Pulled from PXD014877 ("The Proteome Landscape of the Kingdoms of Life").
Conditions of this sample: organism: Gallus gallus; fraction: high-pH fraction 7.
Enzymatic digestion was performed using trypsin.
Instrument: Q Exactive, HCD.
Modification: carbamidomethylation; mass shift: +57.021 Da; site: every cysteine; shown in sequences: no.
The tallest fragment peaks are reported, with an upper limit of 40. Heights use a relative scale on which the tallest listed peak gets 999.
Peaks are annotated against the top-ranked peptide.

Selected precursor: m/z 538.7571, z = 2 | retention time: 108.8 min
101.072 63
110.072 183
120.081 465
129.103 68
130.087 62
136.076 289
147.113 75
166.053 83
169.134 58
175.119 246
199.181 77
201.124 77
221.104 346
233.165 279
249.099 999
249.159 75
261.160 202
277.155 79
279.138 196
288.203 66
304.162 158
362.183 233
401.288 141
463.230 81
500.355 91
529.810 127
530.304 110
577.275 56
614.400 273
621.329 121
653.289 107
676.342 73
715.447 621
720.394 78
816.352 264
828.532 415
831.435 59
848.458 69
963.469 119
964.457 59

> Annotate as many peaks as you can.
175.119: y1 +R, 304.162: y2 +E, 653.289: y5 +FSD, 816.352: y6 +Y, 261.160: b2 +LF, 233.165: a2, 120.081: immonium F, 136.076: immonium Y

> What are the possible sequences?
LFYFSDER
Estimated confidence: 95%

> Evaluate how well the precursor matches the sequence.
Calculation gives m/z 538.7560, hence an error of +2.0 ppm.

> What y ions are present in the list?
y1, y2, y5 and y6.